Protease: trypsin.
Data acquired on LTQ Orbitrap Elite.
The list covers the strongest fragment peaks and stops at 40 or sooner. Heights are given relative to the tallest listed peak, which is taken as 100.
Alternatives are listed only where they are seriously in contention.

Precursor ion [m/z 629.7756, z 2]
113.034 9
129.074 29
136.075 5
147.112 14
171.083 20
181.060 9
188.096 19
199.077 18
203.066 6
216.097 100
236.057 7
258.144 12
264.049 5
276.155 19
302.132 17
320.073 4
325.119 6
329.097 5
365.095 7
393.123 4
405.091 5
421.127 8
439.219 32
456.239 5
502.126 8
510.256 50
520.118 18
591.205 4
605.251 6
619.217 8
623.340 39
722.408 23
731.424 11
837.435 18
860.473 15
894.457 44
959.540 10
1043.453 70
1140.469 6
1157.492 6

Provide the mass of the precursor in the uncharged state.
Computed: 1257.537 Da. Method: (m/z − 1.00728) × 2.

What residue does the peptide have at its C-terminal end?
Lysine, written K.

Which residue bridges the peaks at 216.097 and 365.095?
Between the peaks lies a gap of 148.998, matching cysteine (C) with methylthio (MMTS) blocking, for which the residue mass is 148.997.

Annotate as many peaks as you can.
136.075 immonium Y, 147.112 y1, 216.097 b2, 258.144 y2-H2O, 264.049 internal-NC[+45.9877], 276.155 y2, 365.095 b3, 405.091 b4-NH3, 439.219 y3, 510.256 y4, 520.118 b5-NH3, 623.340 y5, 722.408 y6, 837.435 y7, 894.457 y8, 1043.453 y9, 1140.469 y10-NH3, 1157.492 y10

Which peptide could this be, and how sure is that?
TNC[+45.9877]GDVIAYEK
Est. probability: 0.99

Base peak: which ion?
The ion b2 gives the peak at m/z 216.097; it corresponds to the first 2 residues (TN), charge 1+.

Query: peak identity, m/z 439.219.
The peak at m/z 439.219 is assigned to y3, which represents the last 3 residues (YEK), charge 1+.

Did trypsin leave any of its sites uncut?
Zero.